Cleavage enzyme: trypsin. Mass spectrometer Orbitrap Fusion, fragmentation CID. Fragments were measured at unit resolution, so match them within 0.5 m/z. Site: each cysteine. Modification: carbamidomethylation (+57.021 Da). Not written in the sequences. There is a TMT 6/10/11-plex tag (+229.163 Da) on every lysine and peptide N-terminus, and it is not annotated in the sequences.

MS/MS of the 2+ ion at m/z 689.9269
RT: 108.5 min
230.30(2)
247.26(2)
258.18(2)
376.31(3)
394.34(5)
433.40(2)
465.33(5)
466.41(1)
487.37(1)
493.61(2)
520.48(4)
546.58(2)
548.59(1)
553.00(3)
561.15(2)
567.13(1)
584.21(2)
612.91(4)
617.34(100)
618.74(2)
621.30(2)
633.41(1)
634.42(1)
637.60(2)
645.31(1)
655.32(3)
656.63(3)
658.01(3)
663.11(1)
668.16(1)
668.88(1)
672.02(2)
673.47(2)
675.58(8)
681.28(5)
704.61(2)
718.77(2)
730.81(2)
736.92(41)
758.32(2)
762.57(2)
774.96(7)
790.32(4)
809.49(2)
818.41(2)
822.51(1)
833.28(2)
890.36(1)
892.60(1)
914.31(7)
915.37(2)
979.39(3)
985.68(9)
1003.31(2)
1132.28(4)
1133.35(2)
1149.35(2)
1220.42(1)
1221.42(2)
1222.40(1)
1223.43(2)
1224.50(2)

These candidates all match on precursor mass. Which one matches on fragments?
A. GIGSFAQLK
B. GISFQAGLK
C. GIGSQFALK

(B)

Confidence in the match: 0.98
Labelled peaks: 376.31 is y1, 617.34 is y4, 762.57 is b5, 979.39 is y7, 985.68 is b8-H2O